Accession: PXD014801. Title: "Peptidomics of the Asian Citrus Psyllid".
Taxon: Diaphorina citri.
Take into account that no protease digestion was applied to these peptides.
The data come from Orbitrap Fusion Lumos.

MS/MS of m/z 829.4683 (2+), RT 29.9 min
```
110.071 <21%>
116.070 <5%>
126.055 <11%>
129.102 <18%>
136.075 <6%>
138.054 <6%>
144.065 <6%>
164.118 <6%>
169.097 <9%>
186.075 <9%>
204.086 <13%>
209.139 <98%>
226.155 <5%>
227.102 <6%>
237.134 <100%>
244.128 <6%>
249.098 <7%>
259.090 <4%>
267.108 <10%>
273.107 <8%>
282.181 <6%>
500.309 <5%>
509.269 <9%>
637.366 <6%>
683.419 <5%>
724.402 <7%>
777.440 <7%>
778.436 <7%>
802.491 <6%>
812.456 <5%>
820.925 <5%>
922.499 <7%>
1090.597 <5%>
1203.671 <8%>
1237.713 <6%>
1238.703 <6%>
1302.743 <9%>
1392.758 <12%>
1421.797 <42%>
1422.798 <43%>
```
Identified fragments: 237.134 = b2 | 209.139 = a2 | 1422.798 = b15-NH3 | 1421.797 = y15 | 110.071 = imm H | 509.269 = internal PSPAGV | 169.097 = internal PA | 1237.713 = y13 | 282.181 = internal PAL | 500.309 = y5
Leading candidate: HVPSPAGVKSPTPALVT
ID confidence: weak
Alternatives: none
Precursor neutral mass: 1656.922 Da